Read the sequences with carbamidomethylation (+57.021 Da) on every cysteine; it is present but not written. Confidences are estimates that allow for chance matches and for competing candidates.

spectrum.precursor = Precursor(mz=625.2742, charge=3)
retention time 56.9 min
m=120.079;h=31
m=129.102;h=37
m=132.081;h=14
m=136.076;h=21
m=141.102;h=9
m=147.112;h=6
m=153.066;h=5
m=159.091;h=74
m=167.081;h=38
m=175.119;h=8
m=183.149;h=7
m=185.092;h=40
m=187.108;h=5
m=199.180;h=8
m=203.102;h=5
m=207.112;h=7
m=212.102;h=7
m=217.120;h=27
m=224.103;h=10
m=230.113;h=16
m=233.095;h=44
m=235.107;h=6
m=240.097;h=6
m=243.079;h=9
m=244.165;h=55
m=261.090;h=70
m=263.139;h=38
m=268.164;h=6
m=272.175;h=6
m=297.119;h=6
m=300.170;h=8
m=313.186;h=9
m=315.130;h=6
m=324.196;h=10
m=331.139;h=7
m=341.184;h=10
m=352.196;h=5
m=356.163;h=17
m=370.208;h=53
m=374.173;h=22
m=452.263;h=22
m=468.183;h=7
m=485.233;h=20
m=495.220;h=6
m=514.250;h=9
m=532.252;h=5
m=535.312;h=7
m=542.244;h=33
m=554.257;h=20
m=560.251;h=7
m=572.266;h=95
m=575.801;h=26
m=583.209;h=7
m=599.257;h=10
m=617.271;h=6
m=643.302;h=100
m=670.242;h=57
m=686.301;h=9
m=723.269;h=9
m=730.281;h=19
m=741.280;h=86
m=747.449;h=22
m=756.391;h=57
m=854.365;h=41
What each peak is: y_1 +K at 147.112 | y_2 +P at 244.165 | y_4 +GS(ph) at 468.183 | y_5 +D at 583.209 | y_6 +S at 670.242 | y_7 +A at 741.280 | y_8 +L at 854.365 | y_10^2 +TQ at 542.244 | b_2 +EM at 261.090 | b_3 +L at 374.173 | b_4 +W at 560.251 | b_5 +G at 617.271 | y_1-H2O at 129.102 | y_3-H3PO4 at 313.186 | y_4-H3PO4 at 370.208 | y_5-H3PO4 at 485.233 | y_6-H3PO4 at 572.266 | y_7-H3PO4 at 643.302 | y_7-H2O at 723.269 | y_8-H3PO4 at 756.391 | b_2-H2O at 243.079 | b_3-H2O at 356.163 | b_5-H2O at 599.257 | b_6-H2O at 686.301 | a_2 at 233.095 | int. TQ-H2O at 212.102 | int. TQ at 230.113 | int. LW-CO at 272.175 | int. LW at 300.170 | int. WGS at 331.139 | imm(W) at 159.091
Candidate sequences:
1. EMLWGSSTQLASDGS(ph)PK - confident, 99%
Formula: C76H121N20O31PS | Explained intensity: 68% | Cleavages seen: 12 of 16 | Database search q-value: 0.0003 | Protein match: Dedicator of cytokinesis protein 11 (DOCK11, Q5JSL3) | Taxon: Homo sapiens | Precursor neutral mass: 1872.801 Da | Residues the ladder does not order: E1-M2, T8-Q9, G14-S15

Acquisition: The sample was prepared from Homo sapiens. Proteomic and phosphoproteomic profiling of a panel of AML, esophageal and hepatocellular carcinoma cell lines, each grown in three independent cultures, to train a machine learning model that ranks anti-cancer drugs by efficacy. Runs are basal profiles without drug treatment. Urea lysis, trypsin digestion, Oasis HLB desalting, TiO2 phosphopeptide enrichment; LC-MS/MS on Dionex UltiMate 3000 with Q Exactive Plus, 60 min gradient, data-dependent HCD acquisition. Recorded for this sample: material: cancer cell line. Digestion of the proteins employed trypsin. Instrument for these spectra: Q Exactive Plus.